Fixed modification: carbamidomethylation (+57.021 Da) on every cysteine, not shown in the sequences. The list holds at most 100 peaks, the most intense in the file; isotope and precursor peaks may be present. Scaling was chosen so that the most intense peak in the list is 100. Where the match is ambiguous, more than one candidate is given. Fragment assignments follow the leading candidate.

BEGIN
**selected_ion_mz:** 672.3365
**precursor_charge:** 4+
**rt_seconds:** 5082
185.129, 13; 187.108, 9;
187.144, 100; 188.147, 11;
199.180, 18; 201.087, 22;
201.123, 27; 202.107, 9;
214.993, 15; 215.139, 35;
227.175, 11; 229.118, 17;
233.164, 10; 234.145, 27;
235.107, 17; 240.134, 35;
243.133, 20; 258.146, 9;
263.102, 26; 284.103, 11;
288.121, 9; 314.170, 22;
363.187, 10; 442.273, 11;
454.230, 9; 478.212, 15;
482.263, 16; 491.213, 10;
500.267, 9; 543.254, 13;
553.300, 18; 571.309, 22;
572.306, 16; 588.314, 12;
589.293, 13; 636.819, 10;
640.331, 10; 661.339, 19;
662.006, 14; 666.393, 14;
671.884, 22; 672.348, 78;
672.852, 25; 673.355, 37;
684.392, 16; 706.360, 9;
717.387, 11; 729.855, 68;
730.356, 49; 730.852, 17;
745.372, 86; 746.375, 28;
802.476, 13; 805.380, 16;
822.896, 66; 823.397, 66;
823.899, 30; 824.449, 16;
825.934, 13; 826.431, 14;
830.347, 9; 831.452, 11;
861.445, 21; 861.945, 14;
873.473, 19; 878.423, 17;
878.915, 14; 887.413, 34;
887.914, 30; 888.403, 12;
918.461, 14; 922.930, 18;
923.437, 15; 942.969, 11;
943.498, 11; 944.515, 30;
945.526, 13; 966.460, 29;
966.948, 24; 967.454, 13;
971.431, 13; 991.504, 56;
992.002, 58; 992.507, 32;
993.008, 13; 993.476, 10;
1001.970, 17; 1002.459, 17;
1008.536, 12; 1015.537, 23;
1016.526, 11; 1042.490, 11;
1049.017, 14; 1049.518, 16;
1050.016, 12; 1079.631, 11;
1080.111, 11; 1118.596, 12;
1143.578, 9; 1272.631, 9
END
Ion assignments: y7 at 745.372, y14²⁺ at 729.855, y15²⁺ isotope at 823.397, y15²⁺ at 822.896, y14²⁺ isotope at 730.356, b3-H2O at 240.134, y16²⁺ at 887.413, y9 at 944.515, y16²⁺ isotope at 887.914, y15²⁺ 2nd isotope at 823.899, y18²⁺ at 966.460, y7 isotope at 746.375, y2 at 234.145, y10 at 1015.537, internal-IEA at 314.170, b6 at 571.309, y8 at 873.473, y17²⁺ at 922.930, b6-H2O at 553.300, y14²⁺ 2nd isotope at 730.852, y19²⁺ at 1001.970, y16-H2O²⁺ at 878.423, b7 at 684.392, b5-H2O at 482.263, b9-H2O at 824.449, y17²⁺ isotope at 923.437, y4 at 478.212, b7-H2O at 666.393, y9 isotope at 945.526, y3 at 363.187, y19-NH3²⁺ at 993.476, y12²⁺ at 636.819, b3 at 258.146, y12 at 1272.631, y11 at 1143.578, b5 at 500.267, internal-SAE at 288.121
Proposed peptide: ASVIEALASAEWDAEQAAKPAVDESK, firm
Modified residues: none
Theoretical neutral mass: 2685.3134 Da
Backbone bonds with an ion: 18 of 25
Source protein: Uncharacterized protein (Esi_0146_0058, D7FKN3)
Position in protein: 111-136
Organism: Ectocarpus siliculosus

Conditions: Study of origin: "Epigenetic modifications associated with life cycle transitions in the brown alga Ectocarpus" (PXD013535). Sample origin: Ectocarpus siliculosus. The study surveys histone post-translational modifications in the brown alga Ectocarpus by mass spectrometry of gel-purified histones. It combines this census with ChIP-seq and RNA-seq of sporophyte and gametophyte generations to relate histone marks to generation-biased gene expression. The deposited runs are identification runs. Conditions of this sample: strain: Ec32; material: histones from isolated nuclei; extract: acid-extracted histones, SDS-PAGE gel band, protease digest. The peptides come from proteins digested with trypsin. The spectra come from Q Exactive HF-X, and fragmentation was by HCD.